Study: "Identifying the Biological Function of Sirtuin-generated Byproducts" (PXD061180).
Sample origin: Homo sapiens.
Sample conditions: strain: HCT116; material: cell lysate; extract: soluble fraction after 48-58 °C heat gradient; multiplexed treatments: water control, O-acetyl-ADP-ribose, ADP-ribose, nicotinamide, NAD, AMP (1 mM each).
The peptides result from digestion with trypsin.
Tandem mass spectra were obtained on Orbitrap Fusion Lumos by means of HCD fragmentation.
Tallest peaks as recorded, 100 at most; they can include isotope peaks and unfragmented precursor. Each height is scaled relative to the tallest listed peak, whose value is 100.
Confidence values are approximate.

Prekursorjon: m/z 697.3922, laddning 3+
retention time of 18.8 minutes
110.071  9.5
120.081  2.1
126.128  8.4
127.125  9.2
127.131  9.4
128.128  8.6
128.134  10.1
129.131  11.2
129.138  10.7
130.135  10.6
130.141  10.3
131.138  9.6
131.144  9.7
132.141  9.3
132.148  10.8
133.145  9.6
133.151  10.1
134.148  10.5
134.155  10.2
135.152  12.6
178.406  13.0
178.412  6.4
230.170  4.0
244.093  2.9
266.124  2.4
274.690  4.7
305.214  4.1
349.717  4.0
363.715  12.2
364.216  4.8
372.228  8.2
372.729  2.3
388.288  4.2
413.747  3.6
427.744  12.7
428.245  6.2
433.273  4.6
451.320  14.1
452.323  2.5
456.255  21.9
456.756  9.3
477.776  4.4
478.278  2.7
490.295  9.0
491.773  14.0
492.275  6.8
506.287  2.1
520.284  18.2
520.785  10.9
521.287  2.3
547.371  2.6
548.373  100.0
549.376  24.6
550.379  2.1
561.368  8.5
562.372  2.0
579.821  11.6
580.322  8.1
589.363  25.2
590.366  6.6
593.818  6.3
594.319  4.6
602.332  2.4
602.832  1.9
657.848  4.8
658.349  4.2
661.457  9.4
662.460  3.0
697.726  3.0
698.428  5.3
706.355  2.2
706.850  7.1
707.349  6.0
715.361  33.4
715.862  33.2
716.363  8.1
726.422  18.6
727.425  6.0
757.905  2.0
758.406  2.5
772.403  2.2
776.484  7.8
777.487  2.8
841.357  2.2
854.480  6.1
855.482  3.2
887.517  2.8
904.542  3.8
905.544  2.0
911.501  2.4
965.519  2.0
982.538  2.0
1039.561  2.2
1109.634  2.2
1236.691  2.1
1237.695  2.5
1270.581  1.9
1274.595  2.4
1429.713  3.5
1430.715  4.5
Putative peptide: [TMTpro]-QGVHQGAGFQDIPK[TMTpro]
Probability correct: 99%
Chemical formula: C81[13C]14H150N22[15N]4O26
Share of listed intensity explained: 88%
Bond coverage: 13 of 13
Protein's organism: Homo sapiens
Observed mass: 2089.155 Da
Termini: one end was not made by the enzyme
Fragment assignments: y2 at 548.37 | b11(2+) at 715.36 | b11(2+) isotope at 715.86 | b3 at 589.36 | y2 isotope at 549.38 | b6(2+) at 456.26 | b4 at 726.42 | b8(2+) at 520.28 | y1 at 451.32 | b7(2+) at 491.77 | b5(2+) at 427.74 | reporter at 135.15 | b4(2+) at 363.72 | reporter at 129.13 | b8(2+) isotope at 520.79 | reporter at 132.15 | reporter at 129.14 | reporter at 130.14 | reporter at 134.15 | reporter at 130.14 | reporter at 134.16 | reporter at 128.13 | reporter at 133.15 | reporter at 131.14 | reporter at 133.15 | reporter at 131.14 | Imm-H at 110.07 | y3 at 661.46 | reporter at 127.13 | reporter at 132.14 | b6(2+) isotope at 456.76 | reporter at 127.13 | b2 at 490.30 | reporter at 128.13 | a3 at 561.37 | reporter at 126.13 | b11(2+) 2nd isotope at 716.36 | y4 at 776.48 | b11-NH3(2+) at 706.85 | b7(2+) isotope at 492.28 | b3 isotope at 590.37 | b9(2+) at 593.82 | b5(2+) isotope at 428.25 | b5 at 854.48 | b11-NH3(2+) isotope at 707.35 | b4 isotope at 727.43 | a4 at 698.43 | b10(2+) at 657.85 | b4(2+) isotope at 364.22 | y2(2+) at 274.69 | b9(2+) isotope at 594.32 | b1 at 433.27 | b11 isotope at 1430.72 | b10(2+) isotope at 658.35 | cleaved tag at 305.21 | y5 at 904.54 | b11 at 1429.71 | b5 isotope at 855.48 | y3 isotope at 662.46 | int. QD at 244.09 | y5-NH3 at 887.52 | y4 isotope at 777.49 | y1 isotope at 452.32 | y9 isotope at 1237.70 | b6 at 911.50 | int. HQ at 266.12 | b8(2+) 2nd isotope at 521.29 | b11-H2O(2+) at 706.36 | b8 at 1039.56 | Imm-F at 120.08 | y9 at 1236.69 | y2 2nd isotope at 550.38 | y5 isotope at 905.54 | a3 isotope at 562.37 | b7-NH3 at 965.52 | b7 at 982.54